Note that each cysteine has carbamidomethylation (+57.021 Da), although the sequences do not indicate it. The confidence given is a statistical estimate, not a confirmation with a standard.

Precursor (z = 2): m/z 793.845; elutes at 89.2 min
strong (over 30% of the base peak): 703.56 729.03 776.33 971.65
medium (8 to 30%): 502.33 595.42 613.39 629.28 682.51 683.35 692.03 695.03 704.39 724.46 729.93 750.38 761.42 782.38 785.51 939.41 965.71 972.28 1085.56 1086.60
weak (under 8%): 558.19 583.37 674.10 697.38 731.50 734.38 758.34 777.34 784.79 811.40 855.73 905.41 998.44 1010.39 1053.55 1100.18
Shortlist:
  NLMAM[Oxidation]AQETGDNLY: tentative
  NLM[Oxidation]AMAQETGDNLY: speculative
Observed mass: 1585.675 Da
Peak assignments, taking the likeliest candidate: y(6) (682.51), y(7) (811.40), y(8) (939.41), y(9) (1010.39), b(7) (776.33), b(8) (905.41), b(7)-H2O (758.34), p-H2O^2 (784.79), b(7)+i (777.34)

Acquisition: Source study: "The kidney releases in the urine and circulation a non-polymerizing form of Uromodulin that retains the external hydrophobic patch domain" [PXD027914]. The sample originates from Homo sapiens. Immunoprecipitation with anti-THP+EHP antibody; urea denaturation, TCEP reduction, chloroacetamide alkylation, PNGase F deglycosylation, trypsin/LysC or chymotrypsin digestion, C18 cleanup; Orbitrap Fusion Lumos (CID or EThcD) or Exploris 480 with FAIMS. Sample details: method: Orbitrap Fusion Lumos, chymotrypsin digest, CID. Peptides were produced with chymotrypsin as the protease. Spectra were acquired by CID fragmentation. Fragments were measured at unit resolution, so match them within 0.5 m/z.